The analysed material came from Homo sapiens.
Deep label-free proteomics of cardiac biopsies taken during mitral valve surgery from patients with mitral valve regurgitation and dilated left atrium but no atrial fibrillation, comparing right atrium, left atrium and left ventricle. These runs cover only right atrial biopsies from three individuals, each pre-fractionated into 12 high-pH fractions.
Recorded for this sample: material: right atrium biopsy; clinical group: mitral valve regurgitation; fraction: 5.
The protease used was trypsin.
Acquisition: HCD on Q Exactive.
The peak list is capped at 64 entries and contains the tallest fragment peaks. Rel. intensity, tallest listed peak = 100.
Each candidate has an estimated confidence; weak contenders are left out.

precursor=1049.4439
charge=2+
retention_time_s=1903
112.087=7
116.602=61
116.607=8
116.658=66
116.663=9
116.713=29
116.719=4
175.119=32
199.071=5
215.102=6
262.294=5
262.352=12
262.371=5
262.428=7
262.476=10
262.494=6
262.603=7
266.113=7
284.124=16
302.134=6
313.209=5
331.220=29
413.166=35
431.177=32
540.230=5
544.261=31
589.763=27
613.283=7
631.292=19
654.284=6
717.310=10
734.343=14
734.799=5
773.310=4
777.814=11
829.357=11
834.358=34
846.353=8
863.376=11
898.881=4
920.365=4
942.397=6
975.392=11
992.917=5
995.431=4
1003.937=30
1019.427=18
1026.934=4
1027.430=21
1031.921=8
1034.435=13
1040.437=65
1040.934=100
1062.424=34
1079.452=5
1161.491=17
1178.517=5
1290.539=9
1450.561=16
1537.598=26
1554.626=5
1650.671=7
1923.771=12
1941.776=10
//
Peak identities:
  175.119 y1
  331.220 y2
  734.343 y5
  863.376 y6
  1079.452 y8
  540.230 y8++
  1178.517 y9
  589.763 y9++
  654.284 y10++
  1554.626 y12
  777.814 y12++
  834.358 y13++
  898.881 y14++
  942.397 y15++
  992.917 y16++
  215.102 b2
  302.134 b3
  431.177 b4
  544.261 b5
  631.292 b6
  920.365 b8
  1019.427 b9
  1923.771 b16
  313.209 y2-H2O
  717.310 y5-NH3
  846.353 y6-NH3
  975.392 y7-NH3
  1062.424 y8-NH3
  1161.491 y9-NH3
  1290.539 y10-NH3
  1450.561 y11-NH3
  1537.598 y12-NH3
  1650.671 y13-NH3
  284.124 b3-H2O
  413.166 b4-H2O
  613.283 b6-H2O
  773.310 b7-H2O
  1040.437 parent-H2O++
  1040.934 parent-NH3++
  112.087 Imm-R-NH3
Interpretation: (+42.01)-ATSELSC(+57.02)EVSEENC(+57.02)ERR (confidence 0.99)
PTMs: acetylation on the N-terminus, carbamidomethylation on C7 and carbamidomethylation on C14 | Formula: C80H132N26O36S2 | Calculated mass: 2096.8739 Da | Bonds covered: 13 of 16 | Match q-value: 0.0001 | From protein: Telethonin (TCAP, O15273) | Protein positions: 2-18 | Protein's organism: Homo sapiens | Precursor neutral mass: 2096.873 Da